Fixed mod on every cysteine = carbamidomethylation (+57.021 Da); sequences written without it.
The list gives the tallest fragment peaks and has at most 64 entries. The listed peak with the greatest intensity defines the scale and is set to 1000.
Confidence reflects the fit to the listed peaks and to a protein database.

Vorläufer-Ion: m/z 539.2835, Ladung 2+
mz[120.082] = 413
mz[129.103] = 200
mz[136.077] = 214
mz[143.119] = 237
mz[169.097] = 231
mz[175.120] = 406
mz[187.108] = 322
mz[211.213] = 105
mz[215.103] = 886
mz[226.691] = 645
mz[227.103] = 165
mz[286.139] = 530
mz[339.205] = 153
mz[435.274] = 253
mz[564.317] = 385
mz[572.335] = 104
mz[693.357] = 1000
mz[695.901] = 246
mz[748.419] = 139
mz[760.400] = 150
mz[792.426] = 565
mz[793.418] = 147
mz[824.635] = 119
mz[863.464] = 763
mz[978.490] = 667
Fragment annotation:
120.08  Imm-F
175.12  y1
187.11  a2
215.10  b2
286.14  b3
435.27  y3
564.32  y4
693.36  y5
792.43  y6
863.46  y7
978.49  y8
Possible sequences:
1) VDAVEEFLR	99%
Mods: none
Calculated monoisotopic mass: 1076.5502 Da
Mass error: +2.1 ppm
Intensity explained: 68%
Bond coverage: 7 of 8
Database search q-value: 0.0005
Measured neutral mass: 1076.552 Da

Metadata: The specimen is from Homo sapiens. Conditions of this sample: strain: HEK293T; material: nuclear extract; extract: pull-down with biotinylated G4-containing core promoter DNA; treatment: vehicle (DMSO). The protein sample was treated with trypsin for digestion. Data were collected with HCD fragmentation on Orbitrap Exploris 480.